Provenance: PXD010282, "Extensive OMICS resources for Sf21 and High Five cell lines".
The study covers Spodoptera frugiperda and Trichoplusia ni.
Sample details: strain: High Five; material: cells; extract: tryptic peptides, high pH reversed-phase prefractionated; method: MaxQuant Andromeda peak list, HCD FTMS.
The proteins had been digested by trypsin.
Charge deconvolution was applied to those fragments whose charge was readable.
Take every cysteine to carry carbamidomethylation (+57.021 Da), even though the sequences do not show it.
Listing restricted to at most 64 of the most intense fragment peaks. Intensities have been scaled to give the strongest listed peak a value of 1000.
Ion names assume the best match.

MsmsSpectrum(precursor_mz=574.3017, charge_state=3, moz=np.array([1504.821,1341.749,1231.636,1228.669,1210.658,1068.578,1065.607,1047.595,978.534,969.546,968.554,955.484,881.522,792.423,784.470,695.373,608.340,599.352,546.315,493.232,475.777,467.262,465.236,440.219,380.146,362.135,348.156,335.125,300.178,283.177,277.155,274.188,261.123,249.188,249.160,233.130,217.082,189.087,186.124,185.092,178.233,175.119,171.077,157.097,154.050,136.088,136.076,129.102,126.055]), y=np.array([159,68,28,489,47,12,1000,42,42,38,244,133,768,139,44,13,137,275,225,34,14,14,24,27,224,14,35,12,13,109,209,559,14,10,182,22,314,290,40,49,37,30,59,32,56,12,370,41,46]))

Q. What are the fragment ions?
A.
- y1, 175.119
- y2, 274.188
- y5, 599.352
- y5^2+, 300.178
- y7, 784.470
- y8, 881.522
- y9, 968.554
- y10, 1065.607
- y11, 1228.669
- y12, 1341.749
- y13, 1504.821
- b2, 217.082
- b3, 380.146
- b4, 493.232
- y9-H2O^2+, 475.777
- y10-H2O, 1047.595
- y11-H2O, 1210.658
- b3-H2O, 362.135
- a2, 189.087
- a4, 465.236
- internal-PS-CO, 157.097
- internal-PS, 185.092
- internal-GK, 186.124
- internal-YP-CO, 233.130
- internal-YL-CO, 249.160
- internal-YP, 261.123
- internal-YL, 277.155
- internal-PGK, 283.177
- internal-YPS, 348.156
- internal-YLY, 440.219
- internal-PSPGK, 467.262
- internal-PGKPLD, 608.340
- imm Y, 136.076

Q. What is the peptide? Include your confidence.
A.
- SEYLYPSPGKPLDVR - almost certain

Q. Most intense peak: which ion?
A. m/z 1065.607 is labelled y10, which refers to the last 10 residues (PSPGKPLDVR), charge 1+.

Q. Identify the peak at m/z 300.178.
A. The ion observed at m/z 300.178 is y5^2+. It represents the last 5 residues (PLDVR), charge 2+.

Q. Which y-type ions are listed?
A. y1, y2, y5, y7, y8, y9, y10, y11, y12 and y13.